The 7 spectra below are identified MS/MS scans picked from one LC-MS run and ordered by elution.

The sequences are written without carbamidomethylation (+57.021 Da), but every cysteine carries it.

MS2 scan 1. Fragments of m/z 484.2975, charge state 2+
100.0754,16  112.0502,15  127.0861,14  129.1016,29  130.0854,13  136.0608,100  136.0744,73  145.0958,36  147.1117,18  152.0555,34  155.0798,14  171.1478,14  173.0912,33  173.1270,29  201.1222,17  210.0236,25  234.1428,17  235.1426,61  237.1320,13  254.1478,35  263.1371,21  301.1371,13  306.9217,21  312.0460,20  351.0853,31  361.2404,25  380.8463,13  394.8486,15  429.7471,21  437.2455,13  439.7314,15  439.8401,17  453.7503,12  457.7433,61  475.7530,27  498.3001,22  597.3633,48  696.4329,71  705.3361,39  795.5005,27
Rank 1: ATVVVHTLK 99%
Share of listed intensity explained: 34%
Bond coverage: 6 of 8
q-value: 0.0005
Fragment assignments: 147.1117 y1; 361.2404 y3; 498.3001 y4; 597.3633 y5; 696.4329 y6; 795.5005 y7; 173.0912 b2; 129.1016 y1-H2O; 130.0854 y1-NH3; 155.0798 b2-H2O; 254.1478 b3-H2O; 145.0958 a2; 437.2455 int VVHT

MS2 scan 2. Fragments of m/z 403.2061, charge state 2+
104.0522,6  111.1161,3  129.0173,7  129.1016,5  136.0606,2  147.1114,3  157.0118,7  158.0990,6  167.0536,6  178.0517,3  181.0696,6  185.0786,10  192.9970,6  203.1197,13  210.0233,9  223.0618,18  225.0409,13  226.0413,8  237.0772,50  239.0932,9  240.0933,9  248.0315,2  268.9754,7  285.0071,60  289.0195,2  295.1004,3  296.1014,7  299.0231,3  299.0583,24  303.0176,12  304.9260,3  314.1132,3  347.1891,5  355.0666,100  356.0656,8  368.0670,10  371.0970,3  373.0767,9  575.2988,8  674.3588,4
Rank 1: MVLDAEK 90%
Share of listed intensity explained: 9%
Bond coverage: 4 of 6
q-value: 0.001
Fragment assignments: 147.1114 y1; 347.1891 y3; 575.2988 y5; 674.3588 y6; 129.1016 y1-H2O; 203.1197 a2; 104.0522 M immonium

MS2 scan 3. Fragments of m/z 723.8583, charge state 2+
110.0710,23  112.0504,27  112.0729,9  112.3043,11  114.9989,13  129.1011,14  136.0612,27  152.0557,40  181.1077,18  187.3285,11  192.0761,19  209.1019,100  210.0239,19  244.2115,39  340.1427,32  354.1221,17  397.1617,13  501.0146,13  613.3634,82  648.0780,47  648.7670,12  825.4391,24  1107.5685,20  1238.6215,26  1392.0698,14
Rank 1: AHMGPQPDPAQGLK 90%
Share of listed intensity explained: 53%
Bond coverage: 5 of 13
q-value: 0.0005
Fragment assignments: 613.3634 y6; 825.4391 y8; 1107.5685 y11; 1238.6215 y12; 209.1019 b2; 340.1427 b3; 397.1617 b4; 129.1011 y1-H2O; 181.1077 a2; 110.0710 H immonium

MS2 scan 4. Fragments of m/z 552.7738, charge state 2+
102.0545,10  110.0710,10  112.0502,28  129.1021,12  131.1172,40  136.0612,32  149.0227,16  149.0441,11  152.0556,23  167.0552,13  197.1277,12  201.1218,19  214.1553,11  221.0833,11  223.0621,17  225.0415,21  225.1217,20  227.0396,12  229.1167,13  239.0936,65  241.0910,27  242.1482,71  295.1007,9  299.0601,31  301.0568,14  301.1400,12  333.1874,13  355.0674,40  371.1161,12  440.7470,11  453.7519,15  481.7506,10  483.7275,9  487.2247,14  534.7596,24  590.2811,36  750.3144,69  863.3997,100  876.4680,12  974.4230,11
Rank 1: LQLCGAEASR 90%
Share of listed intensity explained: 38%
Bond coverage: 4 of 9
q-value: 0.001
Fragment assignments: 333.1874 y3; 590.2811 y6; 750.3144 y7; 863.3997 y8; 242.1482 b2; 974.4230 y9-NH3; 487.2247 y9-H2O(2+); 225.1217 b2-NH3; 214.1553 a2; 102.0545 E immonium

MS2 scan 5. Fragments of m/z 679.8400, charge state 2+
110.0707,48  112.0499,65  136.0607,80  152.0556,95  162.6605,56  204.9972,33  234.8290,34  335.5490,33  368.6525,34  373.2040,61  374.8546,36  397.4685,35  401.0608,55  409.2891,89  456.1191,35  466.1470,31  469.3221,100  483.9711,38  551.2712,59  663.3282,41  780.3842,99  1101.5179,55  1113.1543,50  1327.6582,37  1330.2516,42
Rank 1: GSIPSHPYFPEK 90%
Share of listed intensity explained: 24%
Bond coverage: 3 of 11
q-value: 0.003
Fragment assignments: 373.2040 y3; 780.3842 y6; 1101.5179 y9; 551.2712 y9(2+); 110.0707 H immonium

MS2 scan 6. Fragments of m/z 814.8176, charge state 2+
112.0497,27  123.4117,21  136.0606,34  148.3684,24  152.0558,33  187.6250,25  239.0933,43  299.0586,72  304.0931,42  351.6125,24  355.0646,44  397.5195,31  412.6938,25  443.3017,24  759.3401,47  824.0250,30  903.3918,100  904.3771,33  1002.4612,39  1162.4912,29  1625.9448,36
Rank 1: GMDYCVSGPPCTER 90%
Share of listed intensity explained: 33%
Bond coverage: 5 of 13
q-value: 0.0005
Fragment assignments: 759.3401 y6; 903.3918 y8; 1002.4612 y9; 1162.4912 y10; 304.0931 b3

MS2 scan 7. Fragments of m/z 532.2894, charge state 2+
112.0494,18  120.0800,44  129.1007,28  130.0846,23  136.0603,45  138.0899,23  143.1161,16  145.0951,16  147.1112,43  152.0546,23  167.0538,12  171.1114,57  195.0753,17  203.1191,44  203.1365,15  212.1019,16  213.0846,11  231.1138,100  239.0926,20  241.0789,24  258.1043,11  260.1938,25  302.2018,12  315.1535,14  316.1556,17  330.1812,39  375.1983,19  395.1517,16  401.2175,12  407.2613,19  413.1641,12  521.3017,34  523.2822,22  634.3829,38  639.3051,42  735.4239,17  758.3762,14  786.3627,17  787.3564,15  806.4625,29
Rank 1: QEATINFLK 99%
Share of listed intensity explained: 46%
Bond coverage: 7 of 8
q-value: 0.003
Fragment assignments: 147.1112 y1; 260.1938 y2; 407.2613 y3; 521.3017 y4; 634.3829 y5; 735.4239 y6; 806.4625 y7; 258.1043 b2; 129.1007 y1-H2O; 130.0846 y1-NH3; 241.0789 b2-NH3; 413.1641 b4-NH3; 639.3051 b6-H2O; 786.3627 b7-H2O; 787.3564 b7-NH3; 523.2822 precursor-H2O(2+); 375.1983 int INF; 120.0800 F immonium

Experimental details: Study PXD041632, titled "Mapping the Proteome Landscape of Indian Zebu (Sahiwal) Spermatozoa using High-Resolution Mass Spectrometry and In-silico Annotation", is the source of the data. Derived from Bos taurus. Global proteome profiling of spermatozoa from the Indian zebu cattle breed Sahiwal, aiming at a comprehensive catalogue of sperm proteins with sub-organellar and Gene Ontology annotation. Peptides were fractionated by high pH reversed-phase chromatography and analysed in duplicate; there are no comparison groups. Cleaved with trypsin. The data come from maXis.